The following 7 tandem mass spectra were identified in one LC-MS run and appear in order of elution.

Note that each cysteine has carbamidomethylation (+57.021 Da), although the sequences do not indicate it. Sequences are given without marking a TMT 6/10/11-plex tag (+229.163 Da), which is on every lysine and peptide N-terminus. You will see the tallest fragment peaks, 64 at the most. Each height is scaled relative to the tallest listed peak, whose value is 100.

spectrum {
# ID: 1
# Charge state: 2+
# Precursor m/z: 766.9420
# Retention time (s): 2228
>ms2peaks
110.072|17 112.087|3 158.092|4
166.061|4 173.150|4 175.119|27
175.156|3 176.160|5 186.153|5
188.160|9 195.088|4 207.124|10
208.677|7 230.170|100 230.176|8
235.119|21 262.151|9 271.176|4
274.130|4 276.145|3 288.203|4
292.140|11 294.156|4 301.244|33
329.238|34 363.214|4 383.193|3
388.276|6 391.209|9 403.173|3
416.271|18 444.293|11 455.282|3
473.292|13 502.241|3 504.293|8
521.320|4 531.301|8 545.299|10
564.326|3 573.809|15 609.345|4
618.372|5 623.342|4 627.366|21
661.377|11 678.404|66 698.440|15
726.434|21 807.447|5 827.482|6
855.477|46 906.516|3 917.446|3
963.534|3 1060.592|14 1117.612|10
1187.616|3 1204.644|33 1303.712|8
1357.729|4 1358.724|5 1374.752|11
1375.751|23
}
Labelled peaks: 175.119 -> y1 +R, 288.203 -> y2 +L, 444.293 -> y4 +GV, 678.404 -> y6 +PH, 807.447 -> y7 +E, 906.516 -> y8 +V, 963.534 -> y9 +G, 1060.592 -> y10 +P, 1117.612 -> y11 +G, 1204.644 -> y12 +S, 329.238 -> b1 +V, 416.271 -> b2 +S, 473.292 -> b3 +G, 627.366 -> b5 +PG, 726.434 -> b6 +V, 855.477 -> b7 +E, 545.299 -> b9²⁺ +PH, 573.809 -> b10²⁺ +G, 623.342 -> b11²⁺ +V, 158.092 -> y1-NH3, 271.176 -> y2-NH3, 564.326 -> y5-NH3, 661.377 -> y6-NH3, 1187.616 -> y12-NH3, 455.282 -> b3-H2O, 301.244 -> a1, 388.276 -> a2, 698.440 -> a6, 827.482 -> a7, 195.088 -> internal HG, 207.124 -> internal PH-CO, 235.119 -> internal PH, 292.140 -> internal PHG, 294.156 -> internal HGV, 383.193 -> internal PGVE, 391.209 -> internal PHGV, 504.293 -> internal PHGVL, 110.072 -> immonium H, 112.087 -> immonium R-NH3, 230.170 -> cleaved tag
Best candidate: VSGPGVEPHGVLR
Estimated confidence: 0.99
Other possibilities: none in contention
From protein: Filamin-C (FLNC, Q14315)

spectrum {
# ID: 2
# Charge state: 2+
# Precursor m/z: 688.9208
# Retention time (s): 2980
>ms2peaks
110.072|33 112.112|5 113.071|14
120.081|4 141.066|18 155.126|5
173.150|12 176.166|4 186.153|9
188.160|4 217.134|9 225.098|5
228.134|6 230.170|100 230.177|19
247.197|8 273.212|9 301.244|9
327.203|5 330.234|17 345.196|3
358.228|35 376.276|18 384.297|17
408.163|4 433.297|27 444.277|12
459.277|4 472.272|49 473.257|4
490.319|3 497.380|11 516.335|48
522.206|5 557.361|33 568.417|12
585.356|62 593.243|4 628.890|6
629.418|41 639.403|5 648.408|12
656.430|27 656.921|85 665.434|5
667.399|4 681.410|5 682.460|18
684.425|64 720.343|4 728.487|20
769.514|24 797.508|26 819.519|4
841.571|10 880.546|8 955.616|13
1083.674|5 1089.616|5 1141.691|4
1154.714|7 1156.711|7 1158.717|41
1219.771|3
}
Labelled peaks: 376.276 -> y1 +K, 433.297 -> y2 +G, 358.228 -> b1 +Q, 472.272 -> b2 +N, 585.356 -> b3 +L, 684.425 -> b4 +V, 797.508 -> b5 +I, 516.335 -> y3-CH4SO, 629.418 -> y4-CH4SO, 728.487 -> y5-CH4SO, 841.571 -> y6-CH4SO, 955.616 -> y7-CH4SO, 667.399 -> b4-NH3, 880.546 -> b6-CH4SO, 330.234 -> a1, 444.277 -> a2, 557.361 -> a3, 656.430 -> a4, 769.514 -> a5, 656.921 -> precursor-CH4SO²⁺, 327.203 -> internal NLV, 230.170 -> cleaved tag
Best candidate: QNLVIM(+15.99)GK
Estimated confidence: 0.99
Other possibilities: none in contention
From protein: Dihydrofolate reductase (DHFR, P00374)

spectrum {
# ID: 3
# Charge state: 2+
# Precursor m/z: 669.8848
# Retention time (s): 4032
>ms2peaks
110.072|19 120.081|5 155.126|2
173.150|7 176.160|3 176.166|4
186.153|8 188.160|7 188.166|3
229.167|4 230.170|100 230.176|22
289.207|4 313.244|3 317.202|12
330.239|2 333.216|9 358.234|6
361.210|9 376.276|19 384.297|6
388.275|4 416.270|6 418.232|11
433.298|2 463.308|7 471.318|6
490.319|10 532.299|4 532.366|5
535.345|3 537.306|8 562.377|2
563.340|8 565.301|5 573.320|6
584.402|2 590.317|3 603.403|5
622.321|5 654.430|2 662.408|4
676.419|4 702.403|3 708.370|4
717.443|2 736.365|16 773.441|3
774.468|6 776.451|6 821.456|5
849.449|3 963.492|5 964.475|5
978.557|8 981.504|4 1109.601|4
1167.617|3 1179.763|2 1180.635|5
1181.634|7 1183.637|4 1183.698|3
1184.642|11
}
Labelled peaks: 376.276 -> y1 +K, 490.319 -> y2 +N, 603.403 -> y3 +L, 717.443 -> y4 +N, 774.468 -> y5 +G, 978.557 -> y7 +GF, 361.210 -> b1 +M, 418.232 -> b2 +G, 565.301 -> b3 +F, 622.321 -> b4 +G, 736.365 -> b5 +N, 849.449 -> b6 +L, 963.492 -> b7 +N, 333.216 -> a1, 537.306 -> a3, 708.370 -> a5, 821.456 -> a6, 120.081 -> immonium F, 230.170 -> cleaved tag
Best candidate: MGFGNLNK
Estimated confidence: 0.99
Other possibilities: none in contention
From protein: Lysine-specific histone demethylase 1A (KDM1A, O60341)

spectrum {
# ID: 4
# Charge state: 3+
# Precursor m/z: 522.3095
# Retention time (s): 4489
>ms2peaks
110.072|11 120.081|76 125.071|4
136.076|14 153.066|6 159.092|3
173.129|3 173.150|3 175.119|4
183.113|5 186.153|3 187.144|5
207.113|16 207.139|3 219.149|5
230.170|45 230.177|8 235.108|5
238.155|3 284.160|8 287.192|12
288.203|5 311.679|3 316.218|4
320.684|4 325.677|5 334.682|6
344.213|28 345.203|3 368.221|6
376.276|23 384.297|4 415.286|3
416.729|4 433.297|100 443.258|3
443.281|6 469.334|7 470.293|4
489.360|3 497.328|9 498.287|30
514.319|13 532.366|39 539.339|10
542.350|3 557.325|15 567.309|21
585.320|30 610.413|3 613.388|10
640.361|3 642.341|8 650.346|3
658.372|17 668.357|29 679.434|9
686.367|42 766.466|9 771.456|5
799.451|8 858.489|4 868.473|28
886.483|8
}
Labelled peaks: 376.276 -> y1 +K, 433.297 -> y2 +G, 532.366 -> y3 +V, 679.434 -> y4 +F, 766.466 -> y5 +S, 287.192 -> b1 +G, 344.213 -> b2 +G, 498.287 -> b4 +PG, 585.320 -> b5 +S, 686.367 -> b6 +T, 799.451 -> b7 +L, 886.483 -> b8 +S, 415.286 -> y2-H2O, 567.309 -> b5-H2O, 668.357 -> b6-H2O, 868.473 -> b8-H2O, 316.218 -> a2, 470.293 -> a4, 557.325 -> a5, 658.372 -> a6, 771.456 -> a7, 858.489 -> a8, 207.113 -> internal SF-CO, 235.108 -> internal SF, 120.081 -> immonium F, 230.170 -> cleaved tag
Best candidate: GGPGSTLSFVGK
Estimated confidence: 0.99
Other possibilities: none in contention
From protein: Telomerase RNA component interacting RNase (TRIR, Q9BQ61)

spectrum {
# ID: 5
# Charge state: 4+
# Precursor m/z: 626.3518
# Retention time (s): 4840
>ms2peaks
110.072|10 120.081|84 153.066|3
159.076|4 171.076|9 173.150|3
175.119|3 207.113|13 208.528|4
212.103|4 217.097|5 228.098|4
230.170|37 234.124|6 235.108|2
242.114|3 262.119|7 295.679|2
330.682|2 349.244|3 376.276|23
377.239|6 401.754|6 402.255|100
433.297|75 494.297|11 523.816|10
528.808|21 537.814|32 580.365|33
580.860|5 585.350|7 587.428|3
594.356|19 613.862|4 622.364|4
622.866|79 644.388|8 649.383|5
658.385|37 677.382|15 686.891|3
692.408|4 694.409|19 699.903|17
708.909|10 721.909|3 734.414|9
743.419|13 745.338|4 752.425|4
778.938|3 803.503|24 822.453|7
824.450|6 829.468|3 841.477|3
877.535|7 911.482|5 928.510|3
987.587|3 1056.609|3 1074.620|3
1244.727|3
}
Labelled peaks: 376.276 -> y1 +K, 433.297 -> y2 +G, 580.365 -> y3 +F, 694.409 -> y4 +N, 841.477 -> y5 +F, 928.510 -> y6 +S, 587.428 -> b1 +K, 803.503 -> b3 +TD, 402.255 -> b3²⁺, 987.587 -> b5 +PS, 494.297 -> b5²⁺, 1074.620 -> b6 +S, 537.814 -> b6²⁺, 594.356 -> b7²⁺ +L, 1244.727 -> b8 +G, 622.866 -> b8²⁺, 658.385 -> b9²⁺ +A, 708.909 -> b10²⁺ +T, 752.425 -> b11²⁺ +S, 677.382 -> y4-NH3, 824.450 -> y5-NH3, 911.482 -> y6-NH3, 1056.609 -> b6-H2O, 528.808 -> b6-H2O²⁺, 585.350 -> b7-H2O²⁺, 613.862 -> b8-H2O²⁺, 649.383 -> b9-H2O²⁺, 699.903 -> b10-H2O²⁺, 743.419 -> b11-H2O²⁺, 778.938 -> b12-H2O²⁺, 822.453 -> b13-H2O²⁺, 159.076 -> internal SA, 207.113 -> internal SF-CO, 217.097 -> internal SF-H2O, 234.124 -> internal FN-CO, 235.108 -> internal SF, 262.119 -> internal FN, 120.081 -> immonium F, 230.170 -> cleaved tag
Best candidate: KTDPSSLGATSASFNFGK
Estimated confidence: 0.99
Other possibilities: none in contention
From protein: Nuclear pore complex protein Nup50 (NUP50, Q9UKX7)

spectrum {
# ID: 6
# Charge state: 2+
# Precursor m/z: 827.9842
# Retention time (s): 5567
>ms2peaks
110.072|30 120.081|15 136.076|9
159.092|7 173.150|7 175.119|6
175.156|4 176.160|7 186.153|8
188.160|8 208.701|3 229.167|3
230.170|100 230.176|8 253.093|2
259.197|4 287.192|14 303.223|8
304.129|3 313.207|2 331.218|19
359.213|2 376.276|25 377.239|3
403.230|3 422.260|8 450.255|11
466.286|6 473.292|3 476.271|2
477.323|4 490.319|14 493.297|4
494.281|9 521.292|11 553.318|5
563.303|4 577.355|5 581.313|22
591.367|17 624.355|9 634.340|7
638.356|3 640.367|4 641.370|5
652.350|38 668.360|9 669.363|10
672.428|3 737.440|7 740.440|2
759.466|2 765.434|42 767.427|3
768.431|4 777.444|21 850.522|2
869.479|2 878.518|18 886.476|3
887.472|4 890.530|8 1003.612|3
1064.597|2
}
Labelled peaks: 376.276 -> y1 +K, 490.319 -> y2 +N, 591.367 -> y3 +T, 777.444 -> y4 +W, 890.530 -> y5 +I, 1003.612 -> y6 +L, 331.218 -> b1 +T, 494.281 -> b2 +Y, 581.313 -> b3 +S, 652.350 -> b4 +A, 765.434 -> b5 +L, 878.518 -> b6 +I, 1064.597 -> b7 +W, 473.292 -> y2-NH3, 476.271 -> b2-H2O, 563.303 -> b3-H2O, 634.340 -> b4-H2O, 303.223 -> a1, 466.286 -> a2, 553.318 -> a3, 624.355 -> a4, 737.440 -> a5, 850.522 -> a6, 136.076 -> immonium Y, 159.092 -> immonium W, 230.170 -> cleaved tag
Best candidate: TYSALIWTNK
Estimated confidence: 0.99
Other possibilities: none in contention
From protein: tRNA pseudouridine synthase Pus10 (PUS10, Q3MIT2)

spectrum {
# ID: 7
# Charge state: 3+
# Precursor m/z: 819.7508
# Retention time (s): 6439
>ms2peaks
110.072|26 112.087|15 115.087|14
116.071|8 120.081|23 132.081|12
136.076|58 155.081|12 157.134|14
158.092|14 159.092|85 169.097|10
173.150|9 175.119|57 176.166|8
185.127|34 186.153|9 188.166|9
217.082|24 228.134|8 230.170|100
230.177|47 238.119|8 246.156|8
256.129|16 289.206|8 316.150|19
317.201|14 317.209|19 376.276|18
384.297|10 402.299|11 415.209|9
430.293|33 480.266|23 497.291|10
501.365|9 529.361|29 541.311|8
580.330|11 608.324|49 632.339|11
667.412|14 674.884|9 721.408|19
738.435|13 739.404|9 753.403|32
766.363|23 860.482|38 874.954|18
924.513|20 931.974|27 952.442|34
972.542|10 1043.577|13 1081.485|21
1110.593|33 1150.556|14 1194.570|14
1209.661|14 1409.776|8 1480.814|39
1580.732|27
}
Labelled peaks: 175.119 -> y1 +R, 246.156 -> y2 +A, 766.363 -> y6, 952.442 -> y7 +W, 1081.485 -> y8 +E, 1194.570 -> y9 +I, 1580.732 -> y13, 317.201 -> b1 +S, 480.266 -> b2 +Y, 608.324 -> b3 +Q, 721.408 -> b4 +L, 632.339 -> b9²⁺, 753.403 -> b11²⁺ +IE, 874.954 -> b13²⁺ +WG, 931.974 -> b14²⁺ +N, 158.092 -> y1-NH3, 415.209 -> y3-NH3, 860.482 -> b5-NH3, 289.206 -> a1, 580.330 -> a3, 155.081 -> internal PG, 238.119 -> internal PGT-H2O, 256.129 -> internal PGT, 112.087 -> immonium R-NH3, 136.076 -> immonium Y, 159.092 -> immonium W, 230.170 -> cleaved tag
Best candidate: SYQLRPGTMIEWGNYWAR
Estimated confidence: 0.99
Other possibilities: none in contention
From protein: Protein NipSnap homolog 2 (NIPSNAP2, O75323)

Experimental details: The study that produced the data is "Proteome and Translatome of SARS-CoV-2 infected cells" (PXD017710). Organism(s): Homo sapiens. Sample details: run type: fraction series; material: cells; fraction: 7. Proteolytic enzyme: trypsin. The mass spectrometer used was Q Exactive HF, with HCD as the fragmentation method.